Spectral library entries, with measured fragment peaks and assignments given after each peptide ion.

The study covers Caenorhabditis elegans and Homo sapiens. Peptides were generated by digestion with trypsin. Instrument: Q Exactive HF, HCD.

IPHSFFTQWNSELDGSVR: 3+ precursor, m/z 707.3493
147.113	281	?
157.133	84	?
158.093	72	y1-NH3
159.092	999	Imm-W
169.097	84	internal SV-H2O
169.133	117	?
171.113	73	?
173.128	124	?
175.120	321	y1
183.113	92	?
183.150	170	a2
185.129	84	?
187.071	88	?
187.108	102	internal SV
189.087	75	internal SE-CO
191.119	144	?
197.128	143	?
199.108	74	?
200.139	117	?
201.124	170	?
202.083	87	internal NS
211.144	104	b2
212.103	85	internal TQ-H2O
215.139	94	?
217.081	117	internal SE
217.135	89	?
225.100	201	internal HS
230.114	115	internal TQ
235.117	223	internal PH
248.160	98	?
249.123	91	internal FT
274.104	74	?
283.141	79	?
284.103	125	?
301.127	90	internal WN
348.202	100	b3
372.216	72	?
418.241	782	y4
442.276	76	?
533.268	530	y5
563.283	87	?
564.281	95	?
616.282	94	?
646.354	590	y6
689.353	148	?
699.323	122	?
729.374	125	b6
775.396	276	y7
812.402	114	b7-H2O
830.423	80	b7
845.391	145	y8-NH3
847.438	87	?
857.483	113	?
862.430	573	y8
940.475	136	b8-H2O
941.448	81	b8-NH3
958.475	373	b8
959.467	250	?
960.456	84	?
976.474	355	y9
1004.536	108	?
1145.523	128	y10-NH3
1162.561	155	y10
1163.543	79	?
Match probability: 99%